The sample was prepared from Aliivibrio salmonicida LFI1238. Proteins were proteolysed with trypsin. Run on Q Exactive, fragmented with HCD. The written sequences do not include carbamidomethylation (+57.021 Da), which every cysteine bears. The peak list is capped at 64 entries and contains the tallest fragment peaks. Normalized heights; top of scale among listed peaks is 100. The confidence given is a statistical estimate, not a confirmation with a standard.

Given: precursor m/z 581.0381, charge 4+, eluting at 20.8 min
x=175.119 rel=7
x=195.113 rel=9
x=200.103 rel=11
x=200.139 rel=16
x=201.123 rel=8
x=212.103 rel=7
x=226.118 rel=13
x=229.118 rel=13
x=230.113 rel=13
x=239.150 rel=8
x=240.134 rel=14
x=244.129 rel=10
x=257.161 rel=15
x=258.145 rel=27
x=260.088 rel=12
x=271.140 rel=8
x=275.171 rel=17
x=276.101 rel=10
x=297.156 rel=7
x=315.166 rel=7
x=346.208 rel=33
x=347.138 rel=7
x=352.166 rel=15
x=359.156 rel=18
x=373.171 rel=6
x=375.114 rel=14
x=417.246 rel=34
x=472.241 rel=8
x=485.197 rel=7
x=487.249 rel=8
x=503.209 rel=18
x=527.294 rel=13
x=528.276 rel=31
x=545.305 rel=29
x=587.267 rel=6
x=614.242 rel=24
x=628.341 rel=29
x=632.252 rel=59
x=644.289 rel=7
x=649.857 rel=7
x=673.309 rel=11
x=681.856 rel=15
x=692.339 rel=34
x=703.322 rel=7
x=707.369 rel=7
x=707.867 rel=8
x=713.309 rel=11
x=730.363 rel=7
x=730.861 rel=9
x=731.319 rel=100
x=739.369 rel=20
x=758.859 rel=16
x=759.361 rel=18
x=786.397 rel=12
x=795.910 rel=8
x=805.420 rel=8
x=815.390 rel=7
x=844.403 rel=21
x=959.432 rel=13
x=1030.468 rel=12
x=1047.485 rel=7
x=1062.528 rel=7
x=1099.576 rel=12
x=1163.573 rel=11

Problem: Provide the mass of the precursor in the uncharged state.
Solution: In daltons, 2320.123, from (m/z − 1.00728) × 4.

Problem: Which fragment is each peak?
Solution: {"200.103": "internal-QA", "200.139": "internal-AK", "201.123": "internal-EV-CO", "212.103": "internal-TQ-H2O", "229.118": "internal-EV", "230.113": "internal-TQ", "244.129": "internal-DK", "257.161": "y2-H2O", "258.145": "y2-NH3", "260.088": "b3", "271.140": "internal-QAA", "275.171": "y2", "276.101": "internal-M[+15.9949]Q", "315.166": "internal-DAK", "346.208": "y3", "347.138": "internal-M[+15.9949]QA", "359.156": "internal-DDK", "373.171": "internal-DKE", "375.114": "b4", "417.246": "y4", "472.241": "internal-DKEV", "485.197": "b5-H2O", "487.249": "internal-KTQE", "503.209": "b5", "528.276": "y5-NH3", "545.305": "y5", "614.242": "b6-H2O", "628.341": "y6-CH4SO", "632.252": "b6", "649.857": "y12-CH4SO++", "681.856": "y12++", "692.339": "y6", "703.322": "a7", "707.369": "y13-CH4SO++", "707.867": "y13-CH4SO++ M+1", "713.309": "b7-H2O", "730.363": "y13-H2O++", "730.861": "y13-NH3++", "731.319": "b7", "739.369": "y13++", "758.859": "b14++", "759.361": "b14++ M+1", "795.910": "y14++", "805.420": "y7", "844.403": "b8", "959.432": "b9", "1030.468": "b10", "1062.528": "y9", "1099.576": "y10-CH4SO", "1163.573": "y10"}

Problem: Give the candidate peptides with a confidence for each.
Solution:
  SGDDKEVIDAKTQELM[+15.9949]QAAQK - near certain, 99%

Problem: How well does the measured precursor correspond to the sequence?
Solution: The mass error is +0.7 ppm, as the calculated m/z is 581.0377.

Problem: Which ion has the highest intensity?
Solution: The identity of the m/z 731.319 peak is b7: the first 7 residues (SGDDKEV), charge 1+.

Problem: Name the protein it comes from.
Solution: Chaperone protein DnaK (dnaK, B6EKA1), residues 576 to 596.